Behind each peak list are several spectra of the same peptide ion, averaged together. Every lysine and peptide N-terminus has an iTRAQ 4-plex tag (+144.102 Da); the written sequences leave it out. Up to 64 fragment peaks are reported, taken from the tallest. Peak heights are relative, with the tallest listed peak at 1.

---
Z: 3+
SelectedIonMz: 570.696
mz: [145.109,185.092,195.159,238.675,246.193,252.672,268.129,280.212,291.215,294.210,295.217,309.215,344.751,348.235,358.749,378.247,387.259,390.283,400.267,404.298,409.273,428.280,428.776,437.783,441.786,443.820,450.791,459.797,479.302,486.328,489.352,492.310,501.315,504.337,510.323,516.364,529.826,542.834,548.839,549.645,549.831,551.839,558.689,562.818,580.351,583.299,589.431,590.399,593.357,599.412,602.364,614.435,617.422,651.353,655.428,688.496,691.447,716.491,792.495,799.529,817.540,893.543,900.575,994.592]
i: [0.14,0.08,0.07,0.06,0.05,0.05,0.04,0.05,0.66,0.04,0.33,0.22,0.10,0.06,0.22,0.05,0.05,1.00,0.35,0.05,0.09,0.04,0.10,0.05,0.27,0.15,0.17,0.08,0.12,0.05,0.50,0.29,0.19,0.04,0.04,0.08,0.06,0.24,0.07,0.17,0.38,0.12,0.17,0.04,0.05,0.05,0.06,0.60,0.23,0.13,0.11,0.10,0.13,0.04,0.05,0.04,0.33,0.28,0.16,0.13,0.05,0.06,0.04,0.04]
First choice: KSIVTTTTTVVK, probability 0.99
Chemical formula: C68[13C]9H140N17[15N]3O22; Backbone bonds with an ion: 10 of 11; Residues whose order the peaks leave open: K1-S2
Assigned peaks: 291.215 y1 | 390.283 y2 | 489.352 y3 | 590.399 y4 | 691.447 y5 | 792.495 y6 | 893.543 y7 | 994.592 y8 | 504.337 b2 | 252.672 b2++ | 617.422 b3 | 309.215 b3++ | 716.491 b4 | 358.749 b4++ | 817.540 b5 | 409.273 b5++ | 459.797 b6++ | 510.323 b7++ | 486.328 b2-H2O | 599.412 b3-H2O | 799.529 b5-H2O | 400.267 b5-H2O++ | 900.575 b6-H2O | 450.791 b6-H2O++ | 501.315 b7-H2O++ | 551.839 b8-H2O++ | 602.364 b9-H2O++ | 589.431 a3 | 688.496 a4 | 145.109 cleaved tag

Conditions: Material from Plasmodium falciparum was analysed. Fragmentation mode: HCD.